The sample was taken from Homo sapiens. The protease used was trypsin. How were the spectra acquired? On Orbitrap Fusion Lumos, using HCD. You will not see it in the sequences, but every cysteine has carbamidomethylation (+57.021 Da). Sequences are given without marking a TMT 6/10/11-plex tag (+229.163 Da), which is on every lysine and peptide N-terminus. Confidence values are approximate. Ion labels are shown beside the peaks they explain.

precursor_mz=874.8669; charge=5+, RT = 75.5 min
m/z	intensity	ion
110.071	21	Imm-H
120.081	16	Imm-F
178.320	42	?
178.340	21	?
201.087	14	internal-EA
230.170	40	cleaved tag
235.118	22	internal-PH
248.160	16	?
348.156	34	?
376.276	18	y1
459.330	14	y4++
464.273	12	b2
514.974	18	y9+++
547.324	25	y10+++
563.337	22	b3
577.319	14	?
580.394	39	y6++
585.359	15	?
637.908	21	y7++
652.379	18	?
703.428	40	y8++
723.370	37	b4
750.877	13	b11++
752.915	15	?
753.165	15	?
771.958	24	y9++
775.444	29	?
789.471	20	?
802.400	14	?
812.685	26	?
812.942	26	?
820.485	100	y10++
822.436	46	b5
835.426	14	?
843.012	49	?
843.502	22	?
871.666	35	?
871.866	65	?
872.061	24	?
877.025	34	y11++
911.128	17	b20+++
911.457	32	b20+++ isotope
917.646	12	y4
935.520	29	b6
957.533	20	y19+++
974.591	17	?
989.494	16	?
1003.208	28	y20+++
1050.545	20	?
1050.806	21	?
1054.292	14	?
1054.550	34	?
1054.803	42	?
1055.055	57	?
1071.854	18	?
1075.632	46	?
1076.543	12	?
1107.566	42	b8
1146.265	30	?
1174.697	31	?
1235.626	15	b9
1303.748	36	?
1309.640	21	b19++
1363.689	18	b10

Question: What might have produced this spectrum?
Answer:
#1 FSVCVLGDQQHCDEAKAVDIPHMDIEALKK | confident, 99%

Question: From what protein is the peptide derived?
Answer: Large ribosomal subunit protein uL1 (RPL10A, P62906), residues 63 to 92.

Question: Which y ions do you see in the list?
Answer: y1, y4, y6, y7, y8, y9, y10, y11, y19 and y20.